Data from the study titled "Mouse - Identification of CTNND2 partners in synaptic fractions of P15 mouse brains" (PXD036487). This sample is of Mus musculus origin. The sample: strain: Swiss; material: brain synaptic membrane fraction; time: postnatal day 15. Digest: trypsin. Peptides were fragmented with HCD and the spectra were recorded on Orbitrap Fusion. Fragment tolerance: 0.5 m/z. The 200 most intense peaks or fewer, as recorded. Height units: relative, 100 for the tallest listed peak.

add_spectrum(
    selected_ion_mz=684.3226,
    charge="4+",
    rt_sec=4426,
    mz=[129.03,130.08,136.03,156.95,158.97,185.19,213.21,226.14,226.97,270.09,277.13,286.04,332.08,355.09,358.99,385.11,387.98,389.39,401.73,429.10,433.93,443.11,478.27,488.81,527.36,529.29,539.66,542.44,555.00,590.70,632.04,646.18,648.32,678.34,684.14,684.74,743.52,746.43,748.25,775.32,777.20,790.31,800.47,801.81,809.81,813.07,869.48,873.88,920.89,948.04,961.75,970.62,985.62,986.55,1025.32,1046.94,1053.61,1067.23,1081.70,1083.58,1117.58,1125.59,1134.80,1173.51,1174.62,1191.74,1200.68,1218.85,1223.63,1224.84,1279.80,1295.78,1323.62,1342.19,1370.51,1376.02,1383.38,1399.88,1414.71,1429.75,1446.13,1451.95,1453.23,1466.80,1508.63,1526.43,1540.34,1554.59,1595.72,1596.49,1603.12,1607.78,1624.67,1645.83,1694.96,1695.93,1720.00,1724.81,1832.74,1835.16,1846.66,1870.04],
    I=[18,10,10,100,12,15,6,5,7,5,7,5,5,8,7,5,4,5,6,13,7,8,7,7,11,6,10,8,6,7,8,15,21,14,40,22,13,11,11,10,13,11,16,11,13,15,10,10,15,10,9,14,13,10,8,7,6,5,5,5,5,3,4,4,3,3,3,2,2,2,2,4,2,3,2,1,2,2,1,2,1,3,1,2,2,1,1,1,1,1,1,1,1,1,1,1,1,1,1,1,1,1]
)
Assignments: y1-H2O = 156.95 | y10++ = 648.32 | y13++ = 813.07 | y16++ = 985.62 | b7-NH3 = 748.25 | immonium Y = 136.03 | y14++ = 869.48 | y8++ or y13+++ = 542.44 | y7++ = 478.27 | y8 = 1083.58 | y17++ = 1067.23 | y18++ = 1117.58 | y6++ = 385.11 | y10 = 1295.78 | y13 = 1624.67
Proposed sequence: ASIDNTYTMLVDDPDKWKDYTSR
Est. probability: 99%
Other candidates: none close
Modifications: none | Formula: C119H180N30O42S | Explained intensity: 28% | Bonds covered: 9 of 22 | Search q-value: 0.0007 | From protein: Nesprin-1 (Syne1, Q6ZWR6) | Protein positions: 1110-1132 | Species: Mus musculus